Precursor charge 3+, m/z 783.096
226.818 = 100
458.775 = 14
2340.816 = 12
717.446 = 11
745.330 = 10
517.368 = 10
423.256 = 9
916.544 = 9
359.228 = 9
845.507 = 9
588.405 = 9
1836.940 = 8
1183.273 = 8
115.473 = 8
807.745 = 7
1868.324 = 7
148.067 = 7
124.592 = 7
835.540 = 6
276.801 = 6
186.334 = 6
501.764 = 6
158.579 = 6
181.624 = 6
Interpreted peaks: 517.368 b2; 588.405 b3; 717.446 b4; 845.507 b5; 916.544 b6
Proposed sequence: (tmtpro)-VLAEQALAQPTTDELMTLV (confidence 0.90)
Modified residues: a TMTpro tag on the N-terminus
Chemical formula: C97[13C]7H176N22[15N]2O34S
Monoisotopic mass: 2346.2677 Da
Bonds covered: 5 of 18
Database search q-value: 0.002
Precursor neutral mass: 2346.266 Da
Cleavage: one end was not made by the enzyme
Order taken from the database: V1-L2, L7-V19

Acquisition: Digest: trypsin. Mass spectrometer used: Orbitrap Fusion Lumos.